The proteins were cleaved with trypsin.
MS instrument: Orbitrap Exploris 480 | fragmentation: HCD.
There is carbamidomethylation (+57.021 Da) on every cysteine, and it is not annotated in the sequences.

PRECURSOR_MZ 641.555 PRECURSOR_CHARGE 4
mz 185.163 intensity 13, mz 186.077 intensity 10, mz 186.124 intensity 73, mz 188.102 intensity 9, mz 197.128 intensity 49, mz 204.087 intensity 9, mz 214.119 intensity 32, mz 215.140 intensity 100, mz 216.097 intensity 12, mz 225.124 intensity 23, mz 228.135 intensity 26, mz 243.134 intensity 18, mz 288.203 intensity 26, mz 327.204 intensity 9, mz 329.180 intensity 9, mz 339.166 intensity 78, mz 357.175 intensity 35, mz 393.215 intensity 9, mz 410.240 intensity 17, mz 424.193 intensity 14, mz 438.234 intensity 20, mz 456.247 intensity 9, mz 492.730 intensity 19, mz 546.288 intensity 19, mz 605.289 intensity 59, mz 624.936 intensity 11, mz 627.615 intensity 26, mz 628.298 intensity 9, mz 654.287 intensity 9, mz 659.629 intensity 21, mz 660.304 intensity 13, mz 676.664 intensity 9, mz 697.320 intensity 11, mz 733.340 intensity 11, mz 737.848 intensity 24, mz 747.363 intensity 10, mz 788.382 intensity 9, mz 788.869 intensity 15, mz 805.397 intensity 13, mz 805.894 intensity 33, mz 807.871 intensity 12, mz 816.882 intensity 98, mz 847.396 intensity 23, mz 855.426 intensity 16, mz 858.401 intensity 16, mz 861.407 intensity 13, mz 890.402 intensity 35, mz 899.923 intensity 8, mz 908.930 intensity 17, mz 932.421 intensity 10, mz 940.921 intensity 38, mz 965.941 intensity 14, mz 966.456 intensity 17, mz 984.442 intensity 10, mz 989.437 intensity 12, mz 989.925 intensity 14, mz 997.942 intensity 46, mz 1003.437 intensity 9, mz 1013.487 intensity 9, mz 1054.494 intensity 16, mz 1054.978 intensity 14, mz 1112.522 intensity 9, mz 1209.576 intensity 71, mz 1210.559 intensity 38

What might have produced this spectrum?
EINVINTM[Oxidation]GTGAHPGAHWDEEIR, probability 0.99

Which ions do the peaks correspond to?
288.20 = y2, 546.29 = y4, 847.40 = y6, 424.19 = y6 2+, 984.44 = y7, 492.73 = y7 2+, 1112.52 = y9, 1209.58 = y10, 605.29 = y10 2+, 737.85 = y13 2+, 788.38 = y14 2+, 816.88 = y15 2+, 890.40 = y16 2+, 940.92 = y17 2+, 627.62 = y17 3+, 997.94 = y18 2+, 1054.49 = y19 2+, 243.13 = b2, 357.18 = b3, 456.25 = b4, 966.46 = y7-H2O, 807.87 = y15-H2O 2+, 858.40 = y16-CH4SO 2+, 932.42 = y17-NH3 2+, 965.94 = y18-CH4SO 2+, 989.44 = y18-NH3 2+, 225.12 = b2-H2O, 339.17 = b3-H2O, 438.23 = b4-H2O, 215.14 = a2, 329.18 = a3, 186.12 = NV-CO internal, 188.10 = NT-CO internal, 214.12 = NV internal, 216.10 = NT internal, 228.14 = IN internal, 327.20 = INV internal

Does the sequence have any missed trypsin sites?
Count: 0.